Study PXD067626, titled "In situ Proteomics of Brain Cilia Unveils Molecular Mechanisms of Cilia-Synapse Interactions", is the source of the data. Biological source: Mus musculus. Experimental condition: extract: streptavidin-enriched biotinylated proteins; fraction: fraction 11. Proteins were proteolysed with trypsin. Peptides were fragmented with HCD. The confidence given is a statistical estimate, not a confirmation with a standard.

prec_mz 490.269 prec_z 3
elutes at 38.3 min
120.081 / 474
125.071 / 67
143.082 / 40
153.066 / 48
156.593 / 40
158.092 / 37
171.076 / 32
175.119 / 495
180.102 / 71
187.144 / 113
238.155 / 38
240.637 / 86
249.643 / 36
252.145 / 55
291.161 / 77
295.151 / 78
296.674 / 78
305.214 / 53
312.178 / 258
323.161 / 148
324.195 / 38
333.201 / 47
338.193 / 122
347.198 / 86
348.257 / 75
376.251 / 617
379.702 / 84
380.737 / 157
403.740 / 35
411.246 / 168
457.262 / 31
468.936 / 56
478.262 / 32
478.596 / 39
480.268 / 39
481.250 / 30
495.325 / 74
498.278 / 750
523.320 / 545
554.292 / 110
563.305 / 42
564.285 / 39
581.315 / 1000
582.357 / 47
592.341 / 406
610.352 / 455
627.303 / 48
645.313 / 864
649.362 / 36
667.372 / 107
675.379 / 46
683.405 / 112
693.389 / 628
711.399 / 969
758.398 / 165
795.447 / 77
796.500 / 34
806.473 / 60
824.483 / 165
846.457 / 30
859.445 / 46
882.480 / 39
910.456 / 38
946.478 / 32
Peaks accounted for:
y5-64: 581.315
b4: 711.399
y5: 645.313
y4: 498.278
b4-18: 693.389
b1: 376.251
b2: 523.320
y1: 175.119
imm. F: 120.081
b3: 610.352
b3-18: 592.341
y2: 312.178
y3: 411.246
b5: 824.483
y6: 758.398
y5^2+: 323.161
a4: 683.405
y4-18^2+: 240.637
y6^2+: 379.702
y2-17: 295.151
y5-64^2+: 291.161
y7-64: 795.447
a1: 348.257
a2: 495.325
b5-18: 806.473
p-64^3+: 468.936
intact tag: 305.214
y5-18: 627.303
a3: 582.357
y7: 859.445
y2^2+: 156.593
y4-18: 480.268
y8-64: 882.480
y1-17: 158.092
y4^2+: 249.643
y8: 946.478
y4-17: 481.250
ID: (tmtpro)-AFSTIM(ox)SVHR (confidence 99%)
Chemical formula: C58[13C]7H106N16[15N]2O18S | Monoisotopic mass: 1467.7829 Da | Backbone bonds with an ion: 9 of 9 | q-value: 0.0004 | Organism: Mus musculus | Neutral mass: 1467.785 Da | Specificity: one end was not made by the enzyme | Order not fixed by the main ion series: none